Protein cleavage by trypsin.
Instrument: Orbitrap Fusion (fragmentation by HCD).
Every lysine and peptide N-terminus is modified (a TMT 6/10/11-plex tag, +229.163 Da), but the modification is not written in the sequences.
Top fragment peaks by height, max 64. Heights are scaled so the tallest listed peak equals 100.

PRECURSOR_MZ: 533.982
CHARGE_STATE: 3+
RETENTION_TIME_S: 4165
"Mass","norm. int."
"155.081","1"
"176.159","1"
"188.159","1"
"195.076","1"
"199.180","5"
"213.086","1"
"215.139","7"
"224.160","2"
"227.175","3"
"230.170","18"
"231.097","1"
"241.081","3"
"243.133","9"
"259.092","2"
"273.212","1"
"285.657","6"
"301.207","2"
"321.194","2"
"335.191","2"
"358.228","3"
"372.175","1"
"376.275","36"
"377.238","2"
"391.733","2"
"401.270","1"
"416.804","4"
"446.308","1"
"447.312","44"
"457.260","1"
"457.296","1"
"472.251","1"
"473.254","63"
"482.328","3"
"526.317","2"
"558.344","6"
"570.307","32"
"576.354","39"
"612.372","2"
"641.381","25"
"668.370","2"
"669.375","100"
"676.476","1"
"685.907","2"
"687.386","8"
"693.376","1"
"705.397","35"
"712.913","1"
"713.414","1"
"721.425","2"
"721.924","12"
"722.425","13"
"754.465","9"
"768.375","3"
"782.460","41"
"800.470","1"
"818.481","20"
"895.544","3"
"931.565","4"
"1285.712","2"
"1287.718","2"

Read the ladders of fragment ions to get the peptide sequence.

The precursor ion (m/z 533.982, charge 3+) has a neutral mass of 1598.924 Da.

y-ion ladder, read starting at the C-terminus, from H2O plus a proton (19.018):
y1 376.275: +357.257 = K(+229.16)
y2 447.312: +71.037 = A
y3 576.354: +129.042 = E
y4 705.397: +129.043 = E
y5 818.481: +113.084 = L/I
y6 931.565: +113.084 = L/I
Going from the last y ion to the whole peptide (MH+): 668.37 = unidentified residues

b series read N-terminus first; origin at a proton (1.007):
b1 301.207: +300.200 = A with the terminal +229.16
b2 358.228: +57.021 = G
b3 473.254: +115.026 = D
b4 570.307: +97.053 = P
b5 669.375: +99.068 = V
b6 782.460: +113.085 = L/I
b7 895.544: +113.084 = L/I

Peptide: AGDPVILEEAK | calculated mass: 1598.929 Da. Telling L from I takes more than these masses.

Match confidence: firm
What each peak is: 199.18 is internal IL-CO | 213.09 is internal DP | 215.14 is internal LE-CO | 224.16 is y2++ | 227.18 is internal IL | 230.17 is whole tag | 231.10 is internal EE-CO | 241.08 is internal EE-H2O | 243.13 is internal LE | 259.09 is internal EE | 273.21 is a1 | 301.21 is b1 | 358.23 is b2 | 372.18 is internal LEE | 376.28 is y1 | 447.31 is y2 | 473.25 is b3 | 558.34 is y3-H2O | 570.31 is b4 | 576.35 is y3 | 641.38 is a5 | 669.38 is b5 | 687.39 is y4-H2O | 705.40 is y4 | 754.47 is a6 | 782.46 is b6 | 800.47 is y5-H2O | 818.48 is y5 | 895.54 is b7 | 931.57 is y6